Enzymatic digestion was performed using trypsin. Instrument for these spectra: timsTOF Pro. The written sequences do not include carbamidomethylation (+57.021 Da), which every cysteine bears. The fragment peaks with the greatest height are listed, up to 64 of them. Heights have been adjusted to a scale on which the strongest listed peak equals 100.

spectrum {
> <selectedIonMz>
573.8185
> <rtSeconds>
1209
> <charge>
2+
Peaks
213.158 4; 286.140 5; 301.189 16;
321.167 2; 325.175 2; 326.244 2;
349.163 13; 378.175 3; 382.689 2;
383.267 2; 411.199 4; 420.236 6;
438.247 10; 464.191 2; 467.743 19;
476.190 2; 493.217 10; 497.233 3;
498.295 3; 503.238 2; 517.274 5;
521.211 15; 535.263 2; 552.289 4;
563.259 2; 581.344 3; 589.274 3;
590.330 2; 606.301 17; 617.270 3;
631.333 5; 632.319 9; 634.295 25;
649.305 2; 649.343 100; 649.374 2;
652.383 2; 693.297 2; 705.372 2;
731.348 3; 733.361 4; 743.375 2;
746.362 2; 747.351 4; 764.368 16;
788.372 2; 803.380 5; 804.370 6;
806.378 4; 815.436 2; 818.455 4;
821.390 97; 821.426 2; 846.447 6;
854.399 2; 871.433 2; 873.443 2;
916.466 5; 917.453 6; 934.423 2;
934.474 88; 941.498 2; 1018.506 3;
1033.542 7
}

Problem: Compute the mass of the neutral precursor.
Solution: Result 1145.622 Da; calc: (m/z − 1.00728) × 2.

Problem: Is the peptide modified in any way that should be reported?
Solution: The answer is no.

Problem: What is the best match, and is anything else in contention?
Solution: LVIGDPNHPGK
Assignment confidence: 0.99

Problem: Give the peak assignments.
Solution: 301.189: y3 | 438.247: y4 | 552.289: y5 | 649.343: y6 | 325.175: y6^2+ | 764.368: y7 | 382.689: y7^2+ | 821.390: y8 | 411.199: y8^2+ | 934.474: y9 | 467.743: y9^2+ | 1033.542: y10 | 517.274: y10^2+ | 213.158: b2 | 326.244: b3 | 383.267: b4 | 498.295: b5 | 846.447: b8 | 420.236: y4-18 | 535.263: y5-17 | 632.319: y6-17 | 746.362: y7-18 | 803.380: y8-18 | 804.370: y8-17 | 916.466: y9-18 | 917.453: y9-17 | 818.455: a8 | 286.140: int(IGD) | 349.163: int(PNH) | 464.191: int(DPNH) | 503.238: int(PNHPG)